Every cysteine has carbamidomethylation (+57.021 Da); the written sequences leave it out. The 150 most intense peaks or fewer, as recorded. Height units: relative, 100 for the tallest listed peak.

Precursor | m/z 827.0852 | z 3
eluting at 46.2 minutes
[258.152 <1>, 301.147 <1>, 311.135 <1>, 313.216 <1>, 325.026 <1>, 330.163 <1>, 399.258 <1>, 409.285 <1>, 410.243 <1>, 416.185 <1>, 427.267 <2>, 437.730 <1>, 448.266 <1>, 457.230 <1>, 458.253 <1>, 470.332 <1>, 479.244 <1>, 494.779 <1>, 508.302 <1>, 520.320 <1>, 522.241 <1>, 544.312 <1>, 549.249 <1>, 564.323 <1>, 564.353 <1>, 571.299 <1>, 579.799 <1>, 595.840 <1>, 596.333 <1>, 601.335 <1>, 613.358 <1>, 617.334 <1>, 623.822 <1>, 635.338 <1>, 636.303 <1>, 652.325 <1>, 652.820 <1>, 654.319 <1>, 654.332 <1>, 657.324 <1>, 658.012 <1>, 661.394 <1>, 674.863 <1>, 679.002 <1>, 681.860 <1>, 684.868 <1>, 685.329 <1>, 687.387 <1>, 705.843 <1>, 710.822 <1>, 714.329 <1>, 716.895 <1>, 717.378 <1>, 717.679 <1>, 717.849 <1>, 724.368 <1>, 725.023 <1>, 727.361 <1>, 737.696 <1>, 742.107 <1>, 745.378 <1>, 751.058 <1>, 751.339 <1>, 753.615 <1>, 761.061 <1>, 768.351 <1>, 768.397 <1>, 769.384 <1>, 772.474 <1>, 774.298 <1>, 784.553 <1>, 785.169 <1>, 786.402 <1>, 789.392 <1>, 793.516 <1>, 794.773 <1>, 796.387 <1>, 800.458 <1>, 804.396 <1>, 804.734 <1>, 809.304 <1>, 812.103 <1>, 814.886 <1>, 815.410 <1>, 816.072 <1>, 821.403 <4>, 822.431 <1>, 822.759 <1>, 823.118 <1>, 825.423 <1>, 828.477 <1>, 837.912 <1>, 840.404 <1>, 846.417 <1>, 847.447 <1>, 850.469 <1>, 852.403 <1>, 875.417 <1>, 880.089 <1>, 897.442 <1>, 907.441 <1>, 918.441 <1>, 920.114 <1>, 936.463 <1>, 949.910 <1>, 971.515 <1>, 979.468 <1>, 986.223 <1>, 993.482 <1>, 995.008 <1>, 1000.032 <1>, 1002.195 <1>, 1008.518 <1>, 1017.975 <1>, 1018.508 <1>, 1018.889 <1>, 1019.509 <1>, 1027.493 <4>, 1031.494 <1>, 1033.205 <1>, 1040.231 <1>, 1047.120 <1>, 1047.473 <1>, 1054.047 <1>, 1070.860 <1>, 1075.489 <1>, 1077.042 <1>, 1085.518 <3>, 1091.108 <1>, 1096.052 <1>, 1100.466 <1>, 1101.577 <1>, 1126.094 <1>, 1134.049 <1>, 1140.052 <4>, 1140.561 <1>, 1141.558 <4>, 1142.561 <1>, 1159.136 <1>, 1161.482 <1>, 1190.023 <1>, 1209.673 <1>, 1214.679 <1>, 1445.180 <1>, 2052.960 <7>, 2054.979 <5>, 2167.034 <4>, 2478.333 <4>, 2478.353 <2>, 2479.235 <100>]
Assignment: AKLNPYLNFDGKAEEAFNFYK
Confidence in the match: 0.90
Elemental formula: C117H167N27O33
Calculated monoisotopic mass: 2478.2220 Da
Mass error: +4.8 ppm
Backbone bonds with an ion: 11 of 20
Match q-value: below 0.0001
Neutral mass: 2478.234 Da
Order not shown by the fragments: A1-L3, P5-Y6, N8-D10, K12-A13, A16-F17, N18-F19, Y20-K21
Ion assignments: 571.299 -> y4, 789.392 -> y6, 918.441 -> y7, 1047.473 -> y8, 623.822 -> y10++, 652.325 -> y11++, 840.404 -> y14++, 2052.960 -> y17, 2167.034 -> y18, 427.267 -> b4, 687.387 -> b6, 800.458 -> b7, 716.895 -> b13++, 1085.518 -> b19++, 1017.975 -> y17-H2O++, 1075.489 -> y18-NH3++, 410.243 -> b4-NH3, 579.799 -> b10-H2O++, 1077.042 -> b19-NH3++, 772.474 -> a7, 821.403 -> parent-NH3+++, 2479.235 -> parent

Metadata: The origin of the sample is Chryseobacterium nematophagum. Sample conditions: material: culture supernatant (secreted proteins); genotype: wild type; time: overnight culture; extract: TCA precipitation. enzyme=trypsin. The instrument used was timsTOF HT.